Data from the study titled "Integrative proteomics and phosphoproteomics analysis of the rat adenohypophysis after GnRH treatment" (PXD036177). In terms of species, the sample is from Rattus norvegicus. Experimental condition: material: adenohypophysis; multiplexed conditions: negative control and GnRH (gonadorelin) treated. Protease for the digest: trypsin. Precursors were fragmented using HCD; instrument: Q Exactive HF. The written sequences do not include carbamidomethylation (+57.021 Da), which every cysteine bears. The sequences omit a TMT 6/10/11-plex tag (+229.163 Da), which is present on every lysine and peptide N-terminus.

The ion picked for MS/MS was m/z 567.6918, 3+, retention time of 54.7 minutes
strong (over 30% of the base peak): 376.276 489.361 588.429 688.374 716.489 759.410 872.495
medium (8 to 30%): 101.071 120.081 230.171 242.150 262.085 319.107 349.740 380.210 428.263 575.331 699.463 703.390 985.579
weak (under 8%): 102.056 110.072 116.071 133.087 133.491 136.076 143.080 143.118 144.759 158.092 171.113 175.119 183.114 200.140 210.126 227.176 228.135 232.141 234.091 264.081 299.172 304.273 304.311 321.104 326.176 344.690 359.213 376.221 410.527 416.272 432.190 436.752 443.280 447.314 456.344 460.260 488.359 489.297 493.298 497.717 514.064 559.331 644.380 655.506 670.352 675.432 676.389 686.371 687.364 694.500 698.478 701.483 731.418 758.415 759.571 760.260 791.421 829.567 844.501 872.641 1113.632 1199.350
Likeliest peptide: ETVEALLQVLK (near certain)
Mods: only the fixed ones; Elemental formula: C72[13C]8H139N15[15N]2O22; Matched intensity: 70%; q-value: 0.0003; Measured neutral mass: 1700.054 Da; Residues the ladder does not order: none
Fragment assignments: imm Q 101.071; imm E 102.056; int. QV-CO 200.140; int. LL 227.176; int. QV 228.135; cleaved tag 230.171; int. LQ 242.150; b1 359.213; y1 376.276; b2 460.260; y2 489.361; b3 559.331; y3 588.429; b4 688.374; y4-H2O 698.478; y4-NH3 699.463; y4 716.489; a5 731.418; b5 759.410; y5 829.567; a6 844.501; b6 872.495; b7 985.579; b8 1113.632